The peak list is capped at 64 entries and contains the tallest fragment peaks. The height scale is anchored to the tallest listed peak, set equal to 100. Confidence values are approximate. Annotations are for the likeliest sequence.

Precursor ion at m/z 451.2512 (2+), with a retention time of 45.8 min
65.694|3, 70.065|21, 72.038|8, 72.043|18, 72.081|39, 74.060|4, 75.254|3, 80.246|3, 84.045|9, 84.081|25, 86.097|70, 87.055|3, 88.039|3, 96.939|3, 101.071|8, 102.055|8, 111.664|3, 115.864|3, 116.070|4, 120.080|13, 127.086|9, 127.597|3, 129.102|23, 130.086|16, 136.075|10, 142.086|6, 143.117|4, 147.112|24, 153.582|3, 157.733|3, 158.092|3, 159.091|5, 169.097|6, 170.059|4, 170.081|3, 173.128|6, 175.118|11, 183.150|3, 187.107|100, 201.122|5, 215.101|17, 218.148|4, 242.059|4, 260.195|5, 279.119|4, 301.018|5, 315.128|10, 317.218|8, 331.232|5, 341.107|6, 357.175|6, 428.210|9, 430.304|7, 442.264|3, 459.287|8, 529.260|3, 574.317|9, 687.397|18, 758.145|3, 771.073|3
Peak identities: {"y1": 147.112, "y2": 260.195, "y3": 331.232, "y4": 459.287, "y5": 574.317, "y6": 687.397, "b2": 215.101, "y1-H2O": 129.102, "y1-NH3": 130.086, "y4-NH3": 442.264, "a1": 88.039, "a2": 187.107, "internal-DQA": 315.128, "internal-LDQ": 357.175, "internal-LDQA": 428.210, "V immonium": 72.081, "Q-NH3 immonium": 84.045, "K-NH3 immonium": 84.081, "L/I immonium": 86.097, "Q immonium": 101.071}
Plausible peptides:
1) DVLDQALK: 0.99
Modifications: none | Matched intensity: 64% | Backbone bonds with an ion: 6 of 7 | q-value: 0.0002 | Protein: histidine kinase (NITMOv2_3749, A0A0K2GGQ3) | Position in protein: 162-169 | Observed mass: 900.488 Da

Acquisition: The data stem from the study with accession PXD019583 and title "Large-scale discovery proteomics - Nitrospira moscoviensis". Species: Nitrospira moscoviensis. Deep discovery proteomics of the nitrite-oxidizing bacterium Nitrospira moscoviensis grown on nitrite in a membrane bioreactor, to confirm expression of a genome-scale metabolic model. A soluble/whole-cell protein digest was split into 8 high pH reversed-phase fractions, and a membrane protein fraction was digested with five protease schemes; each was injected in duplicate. Sample conditions: run type: fraction series; strain: M-1; genome: NZ_CP011801.1; material: cells; medium: NOB mineral salts medium with nitrite; setting: membrane bioreactor, steady state; extract: soluble protein fraction, high pH reversed-phase fractionated; fraction: high pH fraction 2. Proteolysis: trypsin. The instrument was Q Exactive.